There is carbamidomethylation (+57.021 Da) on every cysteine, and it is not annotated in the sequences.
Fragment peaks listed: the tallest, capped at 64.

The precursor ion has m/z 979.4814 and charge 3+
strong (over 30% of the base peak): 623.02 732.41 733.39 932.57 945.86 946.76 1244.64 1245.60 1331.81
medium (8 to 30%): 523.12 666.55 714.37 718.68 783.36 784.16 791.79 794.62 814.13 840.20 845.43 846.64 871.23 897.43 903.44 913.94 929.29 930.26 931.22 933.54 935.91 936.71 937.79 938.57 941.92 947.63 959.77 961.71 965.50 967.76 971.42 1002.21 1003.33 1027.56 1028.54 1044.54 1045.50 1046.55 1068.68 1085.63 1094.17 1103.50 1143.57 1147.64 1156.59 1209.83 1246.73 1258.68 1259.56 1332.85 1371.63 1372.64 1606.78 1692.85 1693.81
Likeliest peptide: DVENCLANKVDLSFSPSQSLPASHAHL 90%
PTMs: only the fixed ones | Precursor mass error: +3.0 ppm | Bonds covered: 10 of 26 | Protein: Alpha-2-macroglobulin (A2M, P01023) | Residues: 559-585 | Species: Homo sapiens | Measured neutral mass: 2935.422 Da | Residues whose order the peaks leave open: D1-K9, S13-F14, S17-Q18, P21-L27
Peak assignments: y7 732.41, y18 2+ 946.76, y12 1244.64, y13 1331.81, y12 M+1 1245.60, y9 932.57, y12 2+ 623.02, y7 M+1 733.39, b11 1258.68, y13 M+1 1332.85, b19 2+ 1046.55, y16 2+ 840.20, b9 1044.54, b12 1371.63, b10 1143.57, b20-H2O 2+ 1094.17, b15 1692.85, b15 M+1 1693.81, y8 845.43, b12 M+1 1372.64, y13 2+ 666.55, y17 2+ 897.43, y11 1147.64, y9 M+1 933.54, y21 2+ or b20 2+ 1103.50, b9-NH3 1027.56, b11 M+1 1259.56, y15 2+ 783.36, b14-H2O 2+ 794.62, b6-NH3 or y7-H2O 714.37, b18 2+ 1003.33, y19-H2O 2+ 1002.21

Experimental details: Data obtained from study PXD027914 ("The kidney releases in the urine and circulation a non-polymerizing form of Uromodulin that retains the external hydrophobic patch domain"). Material from Homo sapiens was analysed. Conditions of this sample: method: Orbitrap Fusion Lumos, chymotrypsin digest, CID. Cleaved with chymotrypsin. MS/MS fragmentation: CID. MS2 resolution: low (0.5 m/z tolerance).